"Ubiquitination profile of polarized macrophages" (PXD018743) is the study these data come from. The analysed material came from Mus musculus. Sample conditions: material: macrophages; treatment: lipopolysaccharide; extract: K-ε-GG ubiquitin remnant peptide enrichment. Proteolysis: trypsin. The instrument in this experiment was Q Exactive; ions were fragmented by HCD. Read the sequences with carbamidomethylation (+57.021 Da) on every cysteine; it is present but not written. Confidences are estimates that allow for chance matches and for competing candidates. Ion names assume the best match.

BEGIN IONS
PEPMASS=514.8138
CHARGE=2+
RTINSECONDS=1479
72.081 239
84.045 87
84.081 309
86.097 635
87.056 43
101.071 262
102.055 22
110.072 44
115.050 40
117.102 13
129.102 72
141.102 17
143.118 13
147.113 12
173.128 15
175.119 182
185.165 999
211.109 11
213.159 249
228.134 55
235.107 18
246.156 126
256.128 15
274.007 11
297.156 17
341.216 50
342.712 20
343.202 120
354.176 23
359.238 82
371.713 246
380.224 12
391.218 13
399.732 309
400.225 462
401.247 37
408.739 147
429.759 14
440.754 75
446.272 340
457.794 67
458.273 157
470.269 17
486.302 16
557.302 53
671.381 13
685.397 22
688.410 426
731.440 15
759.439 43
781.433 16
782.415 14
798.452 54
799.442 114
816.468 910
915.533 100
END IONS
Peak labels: imm(V) = 72.081, imm(Q-NH3) = 84.045, imm(L/I) = 86.097, imm(Q) = 101.071, y1 = 175.119, a2 = 185.165, b2 = 213.159, VQ internal = 228.134, y2 = 246.156, b3 = 341.216, y3 = 359.238, y6-H2O++ = 399.732, y6-NH3++ = 400.225, y6++ = 408.739, y4 = 446.272, y7++ = 458.273, VQK(+114.04) internal = 470.269, VQK(+114.04)S internal = 557.302, y5-NH3 = 671.381, y5 = 688.410, y6-H2O = 798.452, y6-NH3 = 799.442, y6 = 816.468, y7 = 915.533
Interpretation: LVQK(+114.04)SLAR
Probability correct: 99%
Mods: a diglycine remnant of ubiquitin on K4 | Elemental formula: C44H81N15O13 | Precursor mass error: -0.8 ppm | Measured neutral mass: 1027.613 Da